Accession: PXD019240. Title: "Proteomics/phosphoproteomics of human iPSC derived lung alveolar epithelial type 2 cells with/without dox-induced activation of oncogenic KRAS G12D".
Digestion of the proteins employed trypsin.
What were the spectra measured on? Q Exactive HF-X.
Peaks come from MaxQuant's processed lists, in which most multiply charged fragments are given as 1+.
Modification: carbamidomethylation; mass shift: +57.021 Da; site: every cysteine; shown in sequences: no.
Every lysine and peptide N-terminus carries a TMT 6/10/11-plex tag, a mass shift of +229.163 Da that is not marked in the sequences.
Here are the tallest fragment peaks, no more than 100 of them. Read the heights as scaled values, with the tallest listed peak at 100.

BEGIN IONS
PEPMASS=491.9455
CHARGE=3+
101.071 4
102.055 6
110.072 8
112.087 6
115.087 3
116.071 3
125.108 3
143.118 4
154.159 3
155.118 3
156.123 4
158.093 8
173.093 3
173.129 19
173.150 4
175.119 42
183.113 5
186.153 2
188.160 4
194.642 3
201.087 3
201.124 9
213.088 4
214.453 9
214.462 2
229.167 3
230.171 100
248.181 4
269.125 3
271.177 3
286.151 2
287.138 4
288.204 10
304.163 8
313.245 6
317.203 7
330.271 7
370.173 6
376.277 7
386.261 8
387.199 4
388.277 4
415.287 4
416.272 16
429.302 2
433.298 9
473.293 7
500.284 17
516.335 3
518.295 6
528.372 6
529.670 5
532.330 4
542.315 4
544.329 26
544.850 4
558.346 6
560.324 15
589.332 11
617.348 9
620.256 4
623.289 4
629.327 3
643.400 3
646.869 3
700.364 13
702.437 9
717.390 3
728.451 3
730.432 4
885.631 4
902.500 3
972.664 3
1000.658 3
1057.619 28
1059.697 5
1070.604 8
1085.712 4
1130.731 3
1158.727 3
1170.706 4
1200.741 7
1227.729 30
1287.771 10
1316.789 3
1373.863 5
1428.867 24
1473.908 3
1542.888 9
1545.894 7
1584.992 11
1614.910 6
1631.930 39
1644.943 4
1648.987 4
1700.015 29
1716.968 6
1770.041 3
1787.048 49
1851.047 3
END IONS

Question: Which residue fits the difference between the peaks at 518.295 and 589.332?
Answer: The gap equals 71.037 and corresponds to alanine (A), which has a residue mass of 71.037.

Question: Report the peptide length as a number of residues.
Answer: Residues: 12.

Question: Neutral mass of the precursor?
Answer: 1472.815 Da [(m/z − 1.00728) × 3].

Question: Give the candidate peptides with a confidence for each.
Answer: {"SVQVNGAATELR": "99%"}

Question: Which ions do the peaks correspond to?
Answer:
m/z 230.171: cleaved tag
m/z 175.119: y1+
m/z 544.329: b3+
m/z 500.284: y4-H2O+
m/z 416.272: b2+
m/z 700.364: y7-NH3+
m/z 589.332: y5+
m/z 288.204: y2+
m/z 158.093: y1-NH3+
m/z 317.203: b1+
m/z 518.295: y4+
m/z 112.087: imm R-NH3
m/z 102.055: imm E
m/z 101.071: imm Q
m/z 388.277: a2+
m/z 516.335: a3+
m/z 271.177: y2-NH3+
m/z 717.390: y7+
m/z 643.400: b4+

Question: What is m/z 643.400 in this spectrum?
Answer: The peak at m/z 643.400 is b4+: the first 4 residues (SVQV), charge 1+.

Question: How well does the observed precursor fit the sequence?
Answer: m/z (calc) = 491.9456; error = -0.2 ppm.

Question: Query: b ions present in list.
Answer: b1, b2, b3 and b4.